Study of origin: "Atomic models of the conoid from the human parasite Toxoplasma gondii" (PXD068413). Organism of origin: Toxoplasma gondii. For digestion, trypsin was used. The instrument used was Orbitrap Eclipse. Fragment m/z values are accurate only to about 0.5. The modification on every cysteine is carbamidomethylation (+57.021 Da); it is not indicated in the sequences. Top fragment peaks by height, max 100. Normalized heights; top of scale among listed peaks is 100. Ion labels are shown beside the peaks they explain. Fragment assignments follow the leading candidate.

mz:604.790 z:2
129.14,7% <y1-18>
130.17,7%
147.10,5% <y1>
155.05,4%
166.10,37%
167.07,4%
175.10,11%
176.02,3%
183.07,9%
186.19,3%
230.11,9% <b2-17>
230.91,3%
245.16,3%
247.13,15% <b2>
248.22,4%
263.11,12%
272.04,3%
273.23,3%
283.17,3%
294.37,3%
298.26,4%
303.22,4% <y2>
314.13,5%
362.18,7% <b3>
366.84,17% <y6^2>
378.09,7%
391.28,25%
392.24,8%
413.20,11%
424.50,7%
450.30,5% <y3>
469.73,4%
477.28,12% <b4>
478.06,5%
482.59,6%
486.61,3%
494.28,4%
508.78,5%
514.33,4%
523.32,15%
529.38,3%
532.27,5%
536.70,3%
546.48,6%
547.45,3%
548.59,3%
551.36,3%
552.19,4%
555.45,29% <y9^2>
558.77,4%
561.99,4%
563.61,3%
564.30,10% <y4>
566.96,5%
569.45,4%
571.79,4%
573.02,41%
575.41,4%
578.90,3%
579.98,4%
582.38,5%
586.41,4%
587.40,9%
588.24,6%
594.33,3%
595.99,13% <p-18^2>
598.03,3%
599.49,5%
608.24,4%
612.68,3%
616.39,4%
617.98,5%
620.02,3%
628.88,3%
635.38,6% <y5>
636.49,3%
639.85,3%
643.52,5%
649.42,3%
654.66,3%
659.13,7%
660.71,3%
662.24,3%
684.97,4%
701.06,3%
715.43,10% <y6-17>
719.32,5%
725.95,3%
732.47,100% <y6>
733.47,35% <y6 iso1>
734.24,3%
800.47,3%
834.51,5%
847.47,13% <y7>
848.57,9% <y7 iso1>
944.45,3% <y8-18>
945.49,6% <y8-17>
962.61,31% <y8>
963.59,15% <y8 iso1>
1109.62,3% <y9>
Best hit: VM[+15.9949]DDPANFRK, very strong, 99%
Formula: C51H81N15O17S
Calculated monoisotopic mass: 1207.5656 Da
Bond coverage: 9 of 9
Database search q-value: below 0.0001
From protein: non-specific serine/threonine protein kinase (CDPK6, S8EQY1)
Protein's organism: Toxoplasma gondii